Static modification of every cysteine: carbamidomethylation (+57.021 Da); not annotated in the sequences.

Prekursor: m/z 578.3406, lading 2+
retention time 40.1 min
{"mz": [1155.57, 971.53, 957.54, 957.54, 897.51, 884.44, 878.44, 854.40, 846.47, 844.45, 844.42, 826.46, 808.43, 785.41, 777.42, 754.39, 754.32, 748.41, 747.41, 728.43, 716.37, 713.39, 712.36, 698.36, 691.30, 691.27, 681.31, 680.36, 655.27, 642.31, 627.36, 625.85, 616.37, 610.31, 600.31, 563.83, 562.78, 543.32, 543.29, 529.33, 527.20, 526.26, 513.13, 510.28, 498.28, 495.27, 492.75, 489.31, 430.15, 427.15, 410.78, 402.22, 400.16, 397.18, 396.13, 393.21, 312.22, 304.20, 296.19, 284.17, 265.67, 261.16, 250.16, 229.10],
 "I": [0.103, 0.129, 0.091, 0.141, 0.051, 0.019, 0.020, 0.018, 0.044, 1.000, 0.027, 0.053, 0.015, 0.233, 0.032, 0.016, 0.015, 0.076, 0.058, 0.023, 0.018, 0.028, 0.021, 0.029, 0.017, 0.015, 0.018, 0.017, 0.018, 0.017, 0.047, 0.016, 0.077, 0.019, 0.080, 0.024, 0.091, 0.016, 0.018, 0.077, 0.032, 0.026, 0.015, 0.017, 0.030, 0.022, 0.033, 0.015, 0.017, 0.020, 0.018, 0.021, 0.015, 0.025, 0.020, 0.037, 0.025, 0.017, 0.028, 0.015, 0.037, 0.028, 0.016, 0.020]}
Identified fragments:
  529.33 y(5)
  616.37 y(6)
  747.41 y(7)
  844.45 y(8)
  957.54 y(9)
  312.22 b(3)
  627.36 b(6)
  826.46 y(8)-H2O
  229.10 int PM
Possible peptides:
1) VVIPMSPLTAK (firm)
Modifications: none
Formula: C53H94N12O14S
Calculated mass: 1154.6733 Da
Share of listed intensity explained: 43%
Cleavages seen: 5 of 10
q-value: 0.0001
Source protein: Pyruvate kinase (CCNA_02130, A0A0H3C915)
Termini: one end was not made by the enzyme

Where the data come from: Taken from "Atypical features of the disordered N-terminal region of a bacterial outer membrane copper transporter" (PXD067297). The sample originates from Caulobacter vibrioides NA1000. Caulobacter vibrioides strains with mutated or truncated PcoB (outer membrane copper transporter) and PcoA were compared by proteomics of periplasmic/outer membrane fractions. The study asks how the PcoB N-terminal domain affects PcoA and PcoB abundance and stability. Sample details: strain: NA1000; medium: PYE. The enzyme used for digestion was trypsin. The experiment used timsTOF Pro as its mass spectrometer.